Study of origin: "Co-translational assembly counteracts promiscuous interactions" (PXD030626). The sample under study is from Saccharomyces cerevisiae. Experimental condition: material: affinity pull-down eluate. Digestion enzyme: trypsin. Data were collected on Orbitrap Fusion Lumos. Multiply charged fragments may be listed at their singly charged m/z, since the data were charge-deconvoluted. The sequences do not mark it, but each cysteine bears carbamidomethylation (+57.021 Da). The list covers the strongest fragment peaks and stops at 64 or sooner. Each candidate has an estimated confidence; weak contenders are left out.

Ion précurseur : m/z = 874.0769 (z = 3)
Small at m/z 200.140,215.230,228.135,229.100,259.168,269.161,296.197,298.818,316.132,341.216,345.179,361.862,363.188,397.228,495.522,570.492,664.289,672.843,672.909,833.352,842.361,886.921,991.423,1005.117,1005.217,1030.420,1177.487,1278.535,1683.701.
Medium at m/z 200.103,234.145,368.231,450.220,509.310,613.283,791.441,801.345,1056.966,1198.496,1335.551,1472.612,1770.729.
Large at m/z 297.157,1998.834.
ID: PAQVILPMSPNHGTFGGDGMYSESK
Conf.: almost certain
Alternative assignments: none close
PTMs: none | Monoisotopic mass: 2619.2098 Da | Backbone bonds with an ion: 15 of 24 | Protein match: Fatty acid synthase subunit alpha (FAS2, P19097) | Location: 819-843 | Neutral mass: 2619.209 Da
Fragment assignments:
y2 234.15
y3 363.19
y4 450.22
y5 613.28
y7 801.35
y10 1030.42
y11 1177.49
y12 1278.54
y13 1335.55
y14 1472.61
y16 1683.70
y16++ 842.36
y17 1770.73
y19 1998.83
b3 297.16
b5 509.31
y3-H2O 345.18
y16-H2O++ 833.35
a3 269.16
int(AQ) 200.10
int(QV-CO) 200.14
int(QV) 228.14
int(PM) 229.10
int(PMS) 316.13
int(QVI) 341.22
int(PMSPNH) 664.29